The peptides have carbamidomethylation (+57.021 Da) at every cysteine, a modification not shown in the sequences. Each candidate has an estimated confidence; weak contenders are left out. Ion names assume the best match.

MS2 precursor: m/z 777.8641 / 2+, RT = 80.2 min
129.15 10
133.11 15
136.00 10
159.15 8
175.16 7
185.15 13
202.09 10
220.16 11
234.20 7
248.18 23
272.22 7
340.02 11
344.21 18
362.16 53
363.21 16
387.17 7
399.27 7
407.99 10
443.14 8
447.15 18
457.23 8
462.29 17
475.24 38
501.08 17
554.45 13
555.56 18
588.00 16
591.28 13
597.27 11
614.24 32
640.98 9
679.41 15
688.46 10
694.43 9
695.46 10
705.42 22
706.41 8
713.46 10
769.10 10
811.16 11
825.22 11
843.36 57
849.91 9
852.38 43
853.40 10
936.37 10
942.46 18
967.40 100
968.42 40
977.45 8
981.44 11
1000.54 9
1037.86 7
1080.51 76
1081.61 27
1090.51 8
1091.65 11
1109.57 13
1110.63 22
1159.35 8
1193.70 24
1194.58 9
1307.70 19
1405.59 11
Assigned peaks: y8 967.40, y9 1080.51, b3 362.16, y7 852.38, y8 M+1 968.42, b4 475.24, y9 M+1 1081.61, y10 1193.70, b2 248.18, y6 705.42, y11 1307.70, b3-H2O or y6-H2O²⁺ 344.21, a4 447.15, y4 462.29, y3 363.21, a1 133.11, y5 591.28, a2 220.16, y10²⁺ 597.27, prec-H2O²⁺ 769.10, y7 M+1 853.40, y10 M+1 1194.58, y6 M+1 706.41, b4-H2O 457.23, y1 175.16
First choice: CSNLLDFNEVSTR
Reliability: 99%
PTMs: only the fixed ones
Elemental formula: C64H103N19O24S
Precursor mass error: -0.5 ppm
Matched intensity: 57%
Protein match: FRAS1-related extracellular matrix protein 2a isoform X1 (frem2a, A0ACD6B5C5)
Precursor neutral mass: 1553.714 Da
Order not shown by the fragments: C1-S2, S11-T12

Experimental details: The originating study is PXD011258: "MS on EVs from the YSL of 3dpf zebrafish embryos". The sample analysed here came from Danio rerio. The study characterises extracellular vesicles (exosomes) in zebrafish using CD63-pHluorin as a marker. EVs from cultured zebrafish fibroblasts were profiled first. Then EVs from dissociated 3 dpf embryos expressing CD63-pHluorin in the yolk syncytial layer were enriched by GFP-trap and compared with a background pull-down from non-expressing control embryos. Sample conditions: material: extracellular vesicles. The proteins had been digested by trypsin. MS2 spectra: HCD, acquired on LTQ Orbitrap. Fragments were measured at unit resolution, so match them within 0.5 m/z.